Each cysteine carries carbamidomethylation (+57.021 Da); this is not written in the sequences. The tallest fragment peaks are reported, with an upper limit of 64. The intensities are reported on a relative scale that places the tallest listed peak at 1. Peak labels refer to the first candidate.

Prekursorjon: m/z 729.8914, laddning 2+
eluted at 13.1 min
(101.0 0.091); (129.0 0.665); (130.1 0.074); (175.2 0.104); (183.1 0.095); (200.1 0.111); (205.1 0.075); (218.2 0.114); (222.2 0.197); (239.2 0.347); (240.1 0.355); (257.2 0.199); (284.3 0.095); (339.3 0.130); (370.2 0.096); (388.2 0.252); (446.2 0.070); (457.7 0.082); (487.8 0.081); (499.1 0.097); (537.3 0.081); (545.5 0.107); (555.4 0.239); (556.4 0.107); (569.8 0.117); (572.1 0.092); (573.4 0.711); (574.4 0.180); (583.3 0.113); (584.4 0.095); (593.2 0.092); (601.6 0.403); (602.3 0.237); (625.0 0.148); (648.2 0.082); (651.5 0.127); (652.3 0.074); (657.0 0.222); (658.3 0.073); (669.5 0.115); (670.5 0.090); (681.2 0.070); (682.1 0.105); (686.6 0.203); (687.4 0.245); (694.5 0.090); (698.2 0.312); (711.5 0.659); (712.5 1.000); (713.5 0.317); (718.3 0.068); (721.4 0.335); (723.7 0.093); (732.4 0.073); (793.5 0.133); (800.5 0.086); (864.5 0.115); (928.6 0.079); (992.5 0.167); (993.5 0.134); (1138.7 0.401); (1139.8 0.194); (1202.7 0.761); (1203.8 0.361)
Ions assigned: {"218.2": "y2", "545.5": "y5", "793.5": "y7", "864.5": "y8", "992.5": "y9", "1202.7": "y11", "257.2": "b2", "129.0": "y1-H2O", "239.2": "b2-H2O", "240.1": "b2-NH3", "101.0": "a1", "657.0": "b12++ or y12-H2O++", "993.5": "y9 13C", "1203.8": "y11 13C"}
Match: KQPIQATM(ox)QAQAK
Match probability: 99%
Could also be: none found
Monoisotopic mass: 1457.7660 Da | Mass error: +1.5 ppm | Share of listed intensity explained: 29% | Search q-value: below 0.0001 | Source protein: Uncharacterized protein (TGME49_264430, S8G7X1) | Protein positions: 361-373 | Organism: Toxoplasma gondii | Residues whose order the peaks leave open: K1-Q2, P3-I4, T7-M8, Q9-Q11, A12-K13

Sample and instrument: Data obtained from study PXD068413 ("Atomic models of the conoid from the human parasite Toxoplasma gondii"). The sample is from Toxoplasma gondii. The proteins were cleaved with trypsin. Instrument for these spectra: Orbitrap Eclipse. The fragment scans are low resolution (about ±0.5 m/z).